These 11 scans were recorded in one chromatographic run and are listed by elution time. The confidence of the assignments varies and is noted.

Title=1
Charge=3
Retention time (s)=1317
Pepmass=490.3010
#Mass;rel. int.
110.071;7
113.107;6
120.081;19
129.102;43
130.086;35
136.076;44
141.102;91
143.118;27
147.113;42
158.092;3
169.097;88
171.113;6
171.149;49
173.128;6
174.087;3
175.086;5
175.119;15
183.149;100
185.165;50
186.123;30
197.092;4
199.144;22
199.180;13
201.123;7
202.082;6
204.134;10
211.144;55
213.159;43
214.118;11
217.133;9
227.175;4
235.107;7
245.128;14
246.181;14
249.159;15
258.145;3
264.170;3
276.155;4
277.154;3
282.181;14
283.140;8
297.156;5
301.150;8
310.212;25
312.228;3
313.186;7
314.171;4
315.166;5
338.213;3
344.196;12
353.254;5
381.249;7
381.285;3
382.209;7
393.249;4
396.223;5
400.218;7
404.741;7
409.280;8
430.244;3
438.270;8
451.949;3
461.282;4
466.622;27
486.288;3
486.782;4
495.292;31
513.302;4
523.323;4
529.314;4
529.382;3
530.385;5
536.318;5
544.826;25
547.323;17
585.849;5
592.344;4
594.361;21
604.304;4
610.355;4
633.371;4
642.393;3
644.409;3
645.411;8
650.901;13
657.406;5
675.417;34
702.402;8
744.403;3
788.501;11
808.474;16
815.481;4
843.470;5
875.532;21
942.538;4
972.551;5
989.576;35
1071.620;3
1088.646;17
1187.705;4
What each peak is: no assignments
Call: no confident match

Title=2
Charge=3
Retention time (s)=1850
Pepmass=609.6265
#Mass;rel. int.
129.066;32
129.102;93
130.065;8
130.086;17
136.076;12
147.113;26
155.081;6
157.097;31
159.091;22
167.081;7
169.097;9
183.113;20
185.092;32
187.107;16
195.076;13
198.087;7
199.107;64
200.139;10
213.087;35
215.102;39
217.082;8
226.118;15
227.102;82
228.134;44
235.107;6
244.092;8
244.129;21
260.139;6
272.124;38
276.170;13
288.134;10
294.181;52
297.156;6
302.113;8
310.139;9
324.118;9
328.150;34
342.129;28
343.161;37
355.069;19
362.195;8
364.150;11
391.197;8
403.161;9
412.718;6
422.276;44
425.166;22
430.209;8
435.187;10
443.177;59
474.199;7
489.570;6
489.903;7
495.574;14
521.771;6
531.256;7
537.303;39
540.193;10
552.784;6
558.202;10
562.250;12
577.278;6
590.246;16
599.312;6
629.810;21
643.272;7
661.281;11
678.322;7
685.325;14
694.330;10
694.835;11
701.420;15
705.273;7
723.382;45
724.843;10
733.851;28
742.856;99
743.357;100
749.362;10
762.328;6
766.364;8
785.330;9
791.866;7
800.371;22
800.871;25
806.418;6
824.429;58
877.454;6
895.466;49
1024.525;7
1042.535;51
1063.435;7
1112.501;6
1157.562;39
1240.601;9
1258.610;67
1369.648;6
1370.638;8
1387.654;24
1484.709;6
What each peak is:
| m/z | ion |
|---|---|
| 129.066 | b2 |
| 129.102 | y1-H2O |
| 130.086 | y1-NH3 |
| 147.113 | y1 |
| 157.097 | int. GV |
| 159.091 | imm. W |
| 185.092 | int. N[+0.9840]P-CO |
| 187.107 | int. VN[+0.9840]-CO |
| 199.107 | int. PE-CO |
| 200.139 | a3 |
| 213.087 | int. N[+0.9840]P |
| 215.102 | int. VN[+0.9840] |
| 217.082 | int. TD |
| 227.102 | int. PE |
| 228.134 | b3 |
| 244.129 | int. DK |
| 260.139 | int. TW-CO |
| 272.124 | int. GVN[+0.9840] |
| 276.170 | y2-H2O |
| 288.134 | int. TW |
| 294.181 | y2 |
| 302.113 | int. WD |
| 310.139 | int. PET-H2O |
| 324.118 | int. N[+0.9840]PE-H2O |
| 328.150 | int. PET |
| 342.129 | int. N[+0.9840]PE |
| 343.161 | b4 |
| 362.195 | y5²⁺ |
| 364.150 | int. TDF |
| 391.197 | int. DKF |
| 403.161 | int. TWD |
| 412.718 | y6²⁺ |
| 422.276 | y3 |
| 430.209 | int. WDK |
| 435.187 | int. TDFA |
| 443.177 | int. N[+0.9840]PET |
| 474.199 | int. ATWD |
| 521.771 | y8²⁺ |
| 531.256 | int. TWDK |
| 537.303 | y4 |
| 577.278 | int. WDKF |
| 590.246 | int. PETDF |
| 629.810 | y10²⁺ |
| 661.281 | int. PETDFA |
| 685.325 | y11-H2O²⁺ |
| 694.330 | y11²⁺ |
| 694.835 | y11²⁺ iso1 |
| 723.382 | y5 |
| 733.851 | y12-H2O²⁺ |
| 742.856 | y12²⁺ |
| 743.357 | y12²⁺ iso1 |
| 785.330 | b8 |
| 800.371 | y13²⁺ |
| 800.871 | y13²⁺ iso1 |
| 806.418 | y6-H2O |
| 824.429 | y6 |
| 877.454 | y7-H2O |
| 895.466 | y7 |
| 1024.525 | y8-H2O |
| 1042.535 | y8 |
| 1157.562 | y9 |
| 1240.601 | y10-H2O |
| 1258.610 | y10 |
| 1369.648 | y11-H2O |
| 1387.654 | y11 |
| 1484.709 | y12 |
Call: AGVN[+0.9840]PETDFATWDKFK [almost certain, 99%]
Monoisotopic mass: 1825.8523 Da
Protein: Extracellular solute-binding protein family 1 (Cthe_1020, A3DE73)
Position in protein: 177-192

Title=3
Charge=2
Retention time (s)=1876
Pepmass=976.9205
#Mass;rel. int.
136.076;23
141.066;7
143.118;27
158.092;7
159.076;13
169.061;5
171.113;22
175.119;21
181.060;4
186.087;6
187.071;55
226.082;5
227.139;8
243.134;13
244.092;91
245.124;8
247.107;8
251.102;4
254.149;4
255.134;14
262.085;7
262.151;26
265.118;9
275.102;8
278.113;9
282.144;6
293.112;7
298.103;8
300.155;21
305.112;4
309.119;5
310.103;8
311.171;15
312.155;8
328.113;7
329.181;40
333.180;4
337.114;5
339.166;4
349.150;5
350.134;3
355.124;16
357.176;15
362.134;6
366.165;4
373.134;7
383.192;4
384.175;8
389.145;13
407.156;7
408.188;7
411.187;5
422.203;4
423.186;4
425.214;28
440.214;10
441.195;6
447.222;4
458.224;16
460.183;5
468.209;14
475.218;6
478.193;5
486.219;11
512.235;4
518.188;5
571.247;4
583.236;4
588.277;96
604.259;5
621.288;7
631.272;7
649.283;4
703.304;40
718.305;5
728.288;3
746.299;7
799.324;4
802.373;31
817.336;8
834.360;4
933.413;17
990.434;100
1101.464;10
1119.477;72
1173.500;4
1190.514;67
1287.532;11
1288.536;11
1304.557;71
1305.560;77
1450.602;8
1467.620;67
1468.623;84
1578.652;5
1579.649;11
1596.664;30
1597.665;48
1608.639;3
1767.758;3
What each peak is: no assignments
Call: no peptide assigned

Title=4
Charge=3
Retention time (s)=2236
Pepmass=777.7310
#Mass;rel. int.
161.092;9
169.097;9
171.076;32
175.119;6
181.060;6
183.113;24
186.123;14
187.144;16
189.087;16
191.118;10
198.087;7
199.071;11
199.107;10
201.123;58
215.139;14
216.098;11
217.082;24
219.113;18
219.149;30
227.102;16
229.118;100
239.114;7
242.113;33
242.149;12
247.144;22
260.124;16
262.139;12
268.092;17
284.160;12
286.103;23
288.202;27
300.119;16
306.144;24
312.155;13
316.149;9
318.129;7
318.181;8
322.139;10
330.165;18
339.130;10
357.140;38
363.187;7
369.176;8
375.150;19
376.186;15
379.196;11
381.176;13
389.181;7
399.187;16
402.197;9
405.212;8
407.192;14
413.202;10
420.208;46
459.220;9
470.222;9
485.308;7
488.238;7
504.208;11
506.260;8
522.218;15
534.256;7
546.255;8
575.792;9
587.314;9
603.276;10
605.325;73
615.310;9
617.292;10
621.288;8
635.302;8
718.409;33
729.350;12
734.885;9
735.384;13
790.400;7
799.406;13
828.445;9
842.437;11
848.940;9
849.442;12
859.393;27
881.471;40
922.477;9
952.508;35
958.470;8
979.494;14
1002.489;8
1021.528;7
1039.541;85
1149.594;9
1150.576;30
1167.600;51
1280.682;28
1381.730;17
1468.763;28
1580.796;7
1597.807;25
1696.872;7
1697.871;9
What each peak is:
| m/z | ion |
|---|---|
| 161.092 | int. TS-CO |
| 171.076 | int. TS-H2O |
| 187.144 | int. TL-CO |
| 189.087 | int. TS |
| 191.118 | int. AF-CO |
| 198.087 | int. QS-H2O |
| 199.071 | int. DT-H2O |
| 201.123 | a2 |
| 215.139 | int. TL |
| 216.098 | int. QS |
| 217.082 | int. DT |
| 219.113 | int. AF |
| 219.149 | int. FV-CO |
| 229.118 | b2 |
| 242.113 | int. TSA-H2O |
| 242.149 | int. LQ |
| 247.144 | int. FV |
| 260.124 | int. TSA |
| 262.139 | y2 |
| 300.119 | int. EST-H2O |
| 306.144 | int. SAF |
| 312.155 | b3-H2O |
| 316.149 | int. VES |
| 318.129 | int. EST |
| 318.181 | int. AFV |
| 322.139 | int. SAY |
| 330.165 | b3 |
| 363.187 | y3 |
| 375.150 | int. DTSA |
| 376.186 | int. FVE |
| 399.187 | b4-H2O |
| 402.197 | y4-H2O |
| 405.212 | int. SAFV |
| 407.192 | int. TSAF |
| 420.208 | y4 |
| 459.220 | int. K[+57.0215]GTD |
| 470.222 | b5-H2O |
| 488.238 | b5 |
| 575.792 | y10-NH3²⁺ |
| 587.314 | y5-H2O |
| 605.325 | y5 |
| 617.292 | b6-H2O |
| 635.302 | b6 |
| 718.409 | y6 |
| 734.885 | y13²⁺ |
| 735.384 | y13²⁺ iso1 |
| 790.400 | y14-H2O²⁺ |
| 799.406 | y14²⁺ |
| 848.940 | y15²⁺ |
| 849.442 | y15²⁺ iso1 |
| 881.471 | y7 |
| 922.477 | y16²⁺ |
| 952.508 | y8 |
| 1021.528 | y9-H2O |
| 1039.541 | y9 |
| 1149.594 | y10-H2O |
| 1150.576 | y10-NH3 |
| 1167.600 | y10 |
| 1280.682 | y11 |
| 1381.730 | y12 |
| 1468.763 | y13 |
| 1597.807 | y14 |
| 1696.872 | y15 |
| 1697.871 | y15 iso1 |
Call: IDTSAFVESTLQSAYIK[+57.0215]GTDK [highly likely, 90%]
Monoisotopic mass: 2330.1642 Da
Protein: Extracellular solute-binding protein family 1 (Cthe_1020, A3DE73)
Position in protein: 134-154

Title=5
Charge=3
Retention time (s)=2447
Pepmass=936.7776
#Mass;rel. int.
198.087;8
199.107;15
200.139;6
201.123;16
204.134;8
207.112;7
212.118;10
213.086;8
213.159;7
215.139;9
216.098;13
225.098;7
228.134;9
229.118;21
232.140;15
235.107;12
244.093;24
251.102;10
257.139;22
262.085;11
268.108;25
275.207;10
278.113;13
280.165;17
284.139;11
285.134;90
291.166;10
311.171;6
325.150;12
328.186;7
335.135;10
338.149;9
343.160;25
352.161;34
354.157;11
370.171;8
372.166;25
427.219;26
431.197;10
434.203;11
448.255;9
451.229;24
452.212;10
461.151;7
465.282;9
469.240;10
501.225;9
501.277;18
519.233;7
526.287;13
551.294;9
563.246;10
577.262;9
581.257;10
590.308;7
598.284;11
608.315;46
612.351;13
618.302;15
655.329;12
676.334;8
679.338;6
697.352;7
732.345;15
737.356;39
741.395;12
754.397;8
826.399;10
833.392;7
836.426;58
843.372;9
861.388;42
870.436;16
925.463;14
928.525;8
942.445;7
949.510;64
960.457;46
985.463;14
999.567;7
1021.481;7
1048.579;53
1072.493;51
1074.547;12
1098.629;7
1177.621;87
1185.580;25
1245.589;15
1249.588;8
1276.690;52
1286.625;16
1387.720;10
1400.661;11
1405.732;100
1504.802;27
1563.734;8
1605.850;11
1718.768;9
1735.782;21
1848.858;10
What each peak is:
| m/z | ion |
|---|---|
| 257.139 | a2 |
| 275.207 | y2 |
| 285.134 | b2 |
| 325.150 | int. VNE-H2O |
| 343.160 | int. VNE |
| 354.157 | b3-H2O |
| 372.166 | b3 |
| 431.197 | b7²⁺ |
| 448.255 | y3-NH3 |
| 461.151 | int. SDEE |
| 465.282 | y3 |
| 501.225 | b4-H2O |
| 519.233 | b4 |
| 590.308 | a5 |
| 612.351 | y4 |
| 618.302 | b5 |
| 732.345 | b6 |
| 741.395 | y5 |
| 833.392 | a7 |
| 843.372 | b7-H2O |
| 861.388 | b7 |
| 870.436 | y6 |
| 942.445 | b8-H2O |
| 960.457 | b8 |
| 985.463 | y7 |
| 1072.493 | y8 |
| 1185.580 | y9 |
| 1245.589 | b11 |
| 1286.625 | y10 |
| 1400.661 | y11 |
| 1563.734 | y12 |
| 1735.782 | y14 |
| 1848.858 | y15 |
Call: FHSFVNEVIGDYNTLSDEEFW[+3.9949]KK [highly likely, 90%]
Monoisotopic mass: 2807.3079 Da
Protein: DUF1911 domain-containing protein (Cthe_1196, A3DEP9)
Position in protein: 288-310

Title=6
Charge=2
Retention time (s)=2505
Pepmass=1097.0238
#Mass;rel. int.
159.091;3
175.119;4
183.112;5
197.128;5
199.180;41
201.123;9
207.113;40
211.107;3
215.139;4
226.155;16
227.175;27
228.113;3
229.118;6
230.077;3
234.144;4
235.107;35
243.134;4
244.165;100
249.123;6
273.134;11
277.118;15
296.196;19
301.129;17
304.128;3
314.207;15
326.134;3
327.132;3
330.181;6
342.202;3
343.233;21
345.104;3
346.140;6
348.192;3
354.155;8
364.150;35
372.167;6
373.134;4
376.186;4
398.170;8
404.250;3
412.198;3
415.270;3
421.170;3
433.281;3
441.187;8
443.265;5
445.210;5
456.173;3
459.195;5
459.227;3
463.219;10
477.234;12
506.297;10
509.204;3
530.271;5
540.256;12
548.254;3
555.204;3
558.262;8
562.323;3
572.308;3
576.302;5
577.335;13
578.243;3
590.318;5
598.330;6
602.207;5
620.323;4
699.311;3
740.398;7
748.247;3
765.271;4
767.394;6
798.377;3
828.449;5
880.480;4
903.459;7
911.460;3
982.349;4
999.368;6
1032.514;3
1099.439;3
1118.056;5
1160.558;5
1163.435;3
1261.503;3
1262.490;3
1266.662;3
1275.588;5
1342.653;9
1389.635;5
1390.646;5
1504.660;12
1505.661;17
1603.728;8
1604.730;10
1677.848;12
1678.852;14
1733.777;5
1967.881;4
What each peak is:
| m/z | ion |
|---|---|
| 199.180 | a2 |
| 226.155 | y2-H2O |
| 227.175 | b2 |
| 244.165 | y2 |
| 296.196 | b3-H2O |
| 314.207 | b3 |
| 330.181 | int. ISF-H2O |
| 343.233 | y3 |
| 345.104 | int. DND |
| 346.140 | int. SFE-H2O |
| 348.192 | int. ISF |
| 364.150 | int. SFE |
| 373.134 | int. DQQ[+0.9840] |
| 376.186 | int. FEV |
| 398.170 | int. YYA |
| 421.170 | int. QQ[+0.9840]Y |
| 443.265 | b4-H2O |
| 456.173 | int. Q[+0.9840]YY |
| 463.219 | int. SFEV |
| 477.234 | int. ISFE |
| 506.297 | y4 |
| 562.323 | a5 |
| 572.308 | b5-H2O |
| 577.335 | y5 |
| 590.318 | b5 |
| 740.398 | y6 |
| 903.459 | y7 |
| 1160.558 | y9 |
| 1275.588 | y10 |
| 1389.635 | y11 |
| 1390.646 | y11 iso1 |
| 1504.660 | y12 |
| 1505.661 | y12 iso1 |
| 1603.728 | y13 |
| 1604.730 | y13 iso1 |
Call: LISFEVDNDQQ[+0.9840]YYAYVPK [more likely than not, 75%] or LISFEVDNDQ[+0.9840]QYYAYVPK [less likely, 20%]
The doubt is over which residue is modified.

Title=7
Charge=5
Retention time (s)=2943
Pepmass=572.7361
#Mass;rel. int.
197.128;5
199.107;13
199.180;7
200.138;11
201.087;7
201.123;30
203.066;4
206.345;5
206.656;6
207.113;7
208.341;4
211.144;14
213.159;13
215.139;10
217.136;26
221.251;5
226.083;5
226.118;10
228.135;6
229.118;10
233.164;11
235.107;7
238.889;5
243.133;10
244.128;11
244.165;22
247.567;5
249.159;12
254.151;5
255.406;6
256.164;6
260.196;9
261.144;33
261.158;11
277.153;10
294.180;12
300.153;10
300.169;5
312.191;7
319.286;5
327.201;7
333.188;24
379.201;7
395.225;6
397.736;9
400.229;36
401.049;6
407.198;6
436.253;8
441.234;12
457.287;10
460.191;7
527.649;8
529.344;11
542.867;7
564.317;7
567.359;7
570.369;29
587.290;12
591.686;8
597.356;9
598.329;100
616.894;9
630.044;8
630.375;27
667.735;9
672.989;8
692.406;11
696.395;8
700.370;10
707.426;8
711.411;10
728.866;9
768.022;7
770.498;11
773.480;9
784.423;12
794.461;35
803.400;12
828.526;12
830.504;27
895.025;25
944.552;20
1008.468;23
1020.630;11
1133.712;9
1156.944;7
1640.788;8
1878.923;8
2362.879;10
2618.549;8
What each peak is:
| m/z | ion |
|---|---|
| 244.165 | y2 |
| 256.164 | b3 |
| 294.180 | int. LPT-H2O |
| 312.191 | int. LPT |
| 397.736 | y7²⁺ |
| 436.253 | b5-H2O |
| 441.234 | int. PTIE |
| 457.287 | y4 |
| 570.369 | y5 |
| 616.894 | y11²⁺ |
| 630.044 | y17³⁺ |
| 667.735 | y18³⁺ |
| 696.395 | b7 |
| 707.426 | y6 |
| 773.480 | y14²⁺ |
| 794.461 | y7 |
| 830.504 | y15²⁺ |
| 895.025 | y16²⁺ |
| 944.552 | y17²⁺ |
| 1020.630 | y9 |
| 1133.712 | y10 |
Call: AALPTIEYLVENGAK[+57.0215]VILISHLGRPK [more likely than not, 70%]

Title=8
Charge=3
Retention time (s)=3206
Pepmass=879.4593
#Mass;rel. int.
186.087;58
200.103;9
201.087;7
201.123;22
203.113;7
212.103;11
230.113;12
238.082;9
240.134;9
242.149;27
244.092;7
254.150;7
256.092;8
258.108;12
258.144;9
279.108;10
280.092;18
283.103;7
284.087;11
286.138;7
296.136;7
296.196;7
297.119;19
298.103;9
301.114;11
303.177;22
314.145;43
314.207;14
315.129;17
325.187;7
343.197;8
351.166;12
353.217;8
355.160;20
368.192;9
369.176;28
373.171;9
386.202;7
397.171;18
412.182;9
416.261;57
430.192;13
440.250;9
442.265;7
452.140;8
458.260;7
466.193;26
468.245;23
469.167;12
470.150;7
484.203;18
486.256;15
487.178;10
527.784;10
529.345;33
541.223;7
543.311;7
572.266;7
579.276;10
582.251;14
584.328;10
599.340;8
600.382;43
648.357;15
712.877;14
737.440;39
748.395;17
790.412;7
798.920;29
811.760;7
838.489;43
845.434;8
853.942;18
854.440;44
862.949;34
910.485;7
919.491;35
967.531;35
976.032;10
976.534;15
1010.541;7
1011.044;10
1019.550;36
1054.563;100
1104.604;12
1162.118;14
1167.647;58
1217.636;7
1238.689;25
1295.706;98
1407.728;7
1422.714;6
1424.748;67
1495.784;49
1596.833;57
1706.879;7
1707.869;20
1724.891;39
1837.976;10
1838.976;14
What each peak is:
| m/z | ion |
|---|---|
| 186.087 | b2 |
| 200.103 | int. AQ |
| 201.087 | int. AE |
| 201.123 | int. IS |
| 212.103 | int. QT-H2O |
| 230.113 | int. QT |
| 240.134 | int. GIS-H2O |
| 242.149 | int. IQ |
| 244.092 | int. QD |
| 258.108 | int. AEG |
| 258.144 | int. GIS |
| 286.138 | int. DGI |
| 296.136 | b3-H2O |
| 296.196 | int. ISL-H2O |
| 297.119 | b3-NH3 |
| 301.114 | int. QDG |
| 303.177 | y2 |
| 314.145 | b3 |
| 314.207 | int. ISL |
| 315.129 | int. AQD |
| 325.187 | int. IQT-H2O |
| 343.197 | int. IQT |
| 373.171 | int. DGIS |
| 416.261 | y3 |
| 430.192 | int. QTAE |
| 442.265 | int. SLIQ |
| 469.167 | b5-NH3 |
| 527.784 | y9²⁺ |
| 529.345 | y4 |
| 582.251 | b6-NH3 |
| 584.328 | y10²⁺ |
| 600.382 | y5 |
| 648.357 | y12²⁺ |
| 712.877 | y13²⁺ |
| 737.440 | y6 |
| 748.395 | y14²⁺ |
| 790.412 | y15-NH3²⁺ |
| 798.920 | y15²⁺ |
| 838.489 | y7 |
| 853.942 | y16-H2O²⁺ |
| 854.440 | y16-NH3²⁺ |
| 862.949 | y16²⁺ |
| 910.485 | y17-H2O²⁺ |
| 919.491 | y17²⁺ |
| 967.531 | y8 |
| 976.032 | y18²⁺ |
| 976.534 | y18²⁺ iso1 |
| 1010.541 | y19-H2O²⁺ |
| 1011.044 | y19-NH3²⁺ |
| 1019.550 | y19²⁺ |
| 1054.563 | y9 |
| 1104.604 | y21²⁺ |
| 1162.118 | y22²⁺ |
| 1167.647 | y10 |
| 1217.636 | y23-NH3²⁺ |
| 1238.689 | y11 |
| 1295.706 | y12 |
| 1407.728 | y13-NH3 |
| 1424.748 | y13 |
| 1495.784 | y14 |
| 1596.833 | y15 |
| 1706.879 | y16-H2O |
| 1707.869 | y16-NH3 |
| 1724.891 | y16 |
| 1837.976 | y17 |
| 1838.976 | y17 iso1 |
Call: NAQDGISLIQTAEGALSETHAILQR [more likely than not, 75%]

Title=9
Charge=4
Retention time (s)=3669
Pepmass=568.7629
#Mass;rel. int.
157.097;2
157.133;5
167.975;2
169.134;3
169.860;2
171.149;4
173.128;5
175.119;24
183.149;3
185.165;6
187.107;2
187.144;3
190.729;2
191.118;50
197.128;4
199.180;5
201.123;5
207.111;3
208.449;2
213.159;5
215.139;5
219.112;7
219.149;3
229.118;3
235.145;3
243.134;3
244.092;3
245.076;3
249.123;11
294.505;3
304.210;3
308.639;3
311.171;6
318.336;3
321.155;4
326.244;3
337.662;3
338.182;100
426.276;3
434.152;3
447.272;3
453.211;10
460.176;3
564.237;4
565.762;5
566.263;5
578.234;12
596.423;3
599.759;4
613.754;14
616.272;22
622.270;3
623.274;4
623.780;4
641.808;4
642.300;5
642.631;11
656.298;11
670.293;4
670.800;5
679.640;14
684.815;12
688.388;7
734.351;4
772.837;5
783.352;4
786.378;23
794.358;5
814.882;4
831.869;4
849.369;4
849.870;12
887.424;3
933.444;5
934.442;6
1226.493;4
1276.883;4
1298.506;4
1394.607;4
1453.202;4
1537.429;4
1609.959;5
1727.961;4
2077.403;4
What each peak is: no assignments
Call: not identified

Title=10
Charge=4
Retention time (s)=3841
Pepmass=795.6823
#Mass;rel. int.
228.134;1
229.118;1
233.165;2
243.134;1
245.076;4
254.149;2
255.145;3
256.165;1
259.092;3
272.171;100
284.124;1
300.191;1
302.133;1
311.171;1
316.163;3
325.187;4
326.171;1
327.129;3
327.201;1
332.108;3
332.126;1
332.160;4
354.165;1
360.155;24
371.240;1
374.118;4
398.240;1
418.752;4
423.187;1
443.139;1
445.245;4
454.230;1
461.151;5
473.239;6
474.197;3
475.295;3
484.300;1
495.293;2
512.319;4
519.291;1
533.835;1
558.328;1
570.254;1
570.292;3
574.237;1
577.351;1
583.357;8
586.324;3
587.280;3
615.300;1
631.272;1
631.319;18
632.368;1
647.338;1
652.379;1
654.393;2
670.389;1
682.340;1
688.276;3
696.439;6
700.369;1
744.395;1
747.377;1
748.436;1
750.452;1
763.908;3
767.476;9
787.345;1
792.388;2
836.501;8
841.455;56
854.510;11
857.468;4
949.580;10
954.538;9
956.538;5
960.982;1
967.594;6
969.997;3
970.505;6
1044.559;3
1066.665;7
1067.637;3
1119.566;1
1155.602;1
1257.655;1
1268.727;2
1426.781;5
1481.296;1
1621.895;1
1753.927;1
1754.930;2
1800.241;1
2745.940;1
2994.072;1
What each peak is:
| m/z | ion |
|---|---|
| 228.134 | int. LN |
| 243.134 | int. EL |
| 245.076 | int. DE |
| 255.145 | y2-NH3 |
| 256.165 | b3 |
| 259.092 | int. EE |
| 272.171 | y2 |
| 284.124 | int. VSD-H2O |
| 300.191 | int. SLV |
| 302.133 | int. VSD |
| 316.163 | y5²⁺ |
| 325.187 | int. LNP |
| 327.129 | int. NPD |
| 327.201 | b4 |
| 332.108 | int. SDE |
| 360.155 | int. PDF |
| 374.118 | int. DEE |
| 418.752 | b9-H2O²⁺ |
| 454.230 | int. ELNP |
| 461.151 | int. SDEE |
| 473.239 | int. PDFI |
| 474.197 | int. NPDF |
| 475.295 | b10-H2O²⁺ |
| 484.300 | b10²⁺ |
| 495.293 | b5-NH3 |
| 512.319 | b5 |
| 533.835 | b11²⁺ |
| 570.292 | int. PLPFD |
| 577.351 | b12²⁺ |
| 583.357 | b6 |
| 586.324 | int. PDFIL |
| 631.319 | y5 |
| 696.439 | b7 |
| 750.452 | b8-NH3 |
| 763.908 | b15²⁺ |
| 767.476 | b8 |
| 836.501 | b9-H2O |
| 841.455 | y7 |
| 854.510 | b9 |
| 949.580 | b10-H2O |
| 954.538 | y8 |
| 967.594 | b10 |
| 1066.665 | b11 |
| 1268.727 | b13 |
| 1426.781 | y12 |
| 1621.895 | b16-H2O |
| 1753.927 | b17 |
| 1754.930 | b17 iso1 |
Call: IAAAK[+57.0215]AIASLVSDEELNPDFILPLPFDPR [highly likely, 90%]
Monoisotopic mass: 3178.6914 Da
Protein: Malic protein NAD-binding protein (Cthe_0344, A3DCA3)
Position in protein: 341-369

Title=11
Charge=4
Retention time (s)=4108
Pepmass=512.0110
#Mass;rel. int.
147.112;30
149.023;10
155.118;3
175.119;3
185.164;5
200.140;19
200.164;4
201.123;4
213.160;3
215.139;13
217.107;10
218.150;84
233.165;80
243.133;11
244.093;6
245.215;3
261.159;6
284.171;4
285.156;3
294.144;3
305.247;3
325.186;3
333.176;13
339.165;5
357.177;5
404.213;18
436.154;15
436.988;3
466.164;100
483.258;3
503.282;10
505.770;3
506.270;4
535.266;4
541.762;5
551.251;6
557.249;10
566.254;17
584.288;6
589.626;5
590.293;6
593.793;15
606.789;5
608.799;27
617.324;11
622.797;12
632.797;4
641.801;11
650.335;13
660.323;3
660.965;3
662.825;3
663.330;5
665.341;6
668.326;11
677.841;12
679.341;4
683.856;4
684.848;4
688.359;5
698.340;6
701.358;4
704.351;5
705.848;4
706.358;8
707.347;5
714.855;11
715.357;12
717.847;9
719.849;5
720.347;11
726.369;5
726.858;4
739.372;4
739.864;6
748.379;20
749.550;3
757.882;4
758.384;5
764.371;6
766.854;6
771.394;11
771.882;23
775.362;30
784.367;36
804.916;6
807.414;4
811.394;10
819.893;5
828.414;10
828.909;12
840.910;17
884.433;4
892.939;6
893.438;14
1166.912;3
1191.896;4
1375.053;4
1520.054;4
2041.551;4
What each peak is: no assignments
Call: no confident match

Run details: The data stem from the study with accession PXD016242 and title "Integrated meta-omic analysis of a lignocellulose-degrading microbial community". Sample conditions: organism: SEM1b microbial consortium (Ruminiclostridium thermocellum, Coprothermobacter proteolyticus, Methanothermobacter thermautotrophicus and others); material: cells from culture; medium: spruce cellulose medium; time: 13 h. Protease: trypsin. How were the spectra acquired? On Q Exactive, using HCD.